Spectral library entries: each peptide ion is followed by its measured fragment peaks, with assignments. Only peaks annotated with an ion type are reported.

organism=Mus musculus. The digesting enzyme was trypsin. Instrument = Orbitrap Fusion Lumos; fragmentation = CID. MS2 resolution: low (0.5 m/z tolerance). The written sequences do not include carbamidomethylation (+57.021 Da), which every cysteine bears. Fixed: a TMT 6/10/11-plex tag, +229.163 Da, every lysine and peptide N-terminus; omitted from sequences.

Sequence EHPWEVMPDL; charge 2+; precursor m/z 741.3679
* (326.07, 21) <y3-H2O+>
* (344.08, 396) <y3+>
* (454.64, 122) <b5++>
* (475.25, 187) <y4+>
* (496.30, 111) <b2+>
* (504.23, 461) <b6++>
* (569.63, 218) <b7++>
* (675.80, 186) <b9++>
* (703.30, 31) <y6+>
* (779.23, 50) <b4+>
* (908.34, 96) <b5+>
* (1007.46, 380) <b6+>
* (1138.40, 999) <b7+>
Estimated probability: 99%

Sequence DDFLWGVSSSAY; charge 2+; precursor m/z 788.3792
* (514.16, 319) <y5+>
* (607.22, 58) <b3+>
* (670.32, 241) <y7+>
* (720.37, 175) <b4+>
* (779.51, 105) <p-H2O++>
* (856.33, 205) <y8+>
* (906.23, 334) <b5+>
* (907.38, 46) <b5+ 13C>
* (963.41, 62) <b6+>
* (969.31, 55) <y9+>
* (1062.42, 999) <b7+>
Estimated probability: 99%

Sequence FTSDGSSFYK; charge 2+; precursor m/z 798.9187
* (376.27, 132) <y1+>
* (377.19, 97) <b1+>
* (478.23, 46) <b2+>
* (539.28, 130) <y2+>
* (560.19, 44) <y8++>
* (565.23, 49) <b3+>
* (680.32, 970) <b4+>
* (686.45, 66) <y3+>
* (737.38, 45) <b5+>
* (773.42, 105) <y4+>
* (789.82, 263) <p-H2O++>
* (824.31, 66) <b6+>
* (860.32, 49) <y5+>
* (917.48, 999) <y6+>
Estimated probability: 99%

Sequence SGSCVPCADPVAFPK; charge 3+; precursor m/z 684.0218
* (376.20, 84) <y1+>
* (444.52, 413) <y6++>
* (473.29, 774) <y2+>
* (474.30, 190) <y2+ 13C>
* (501.67, 33) <y7++>
* (524.76, 32) <b8++>
* (620.31, 308) <y3+>
* (621.39, 162) <y3+ 13C>
* (630.59, 121) <b10++>
* (673.45, 35) <y4-H2O+>
* (691.41, 137) <y4+>
* (692.38, 56) <y4+ 13C>
* (716.21, 889) <b12++>
* (720.32, 377) <b5+>
* (789.83, 999) <b13++>
* (838.39, 84) <b14++>
* (887.44, 89) <y6+>
* (888.55, 58) <y6+ 13C>
Estimated probability: 99%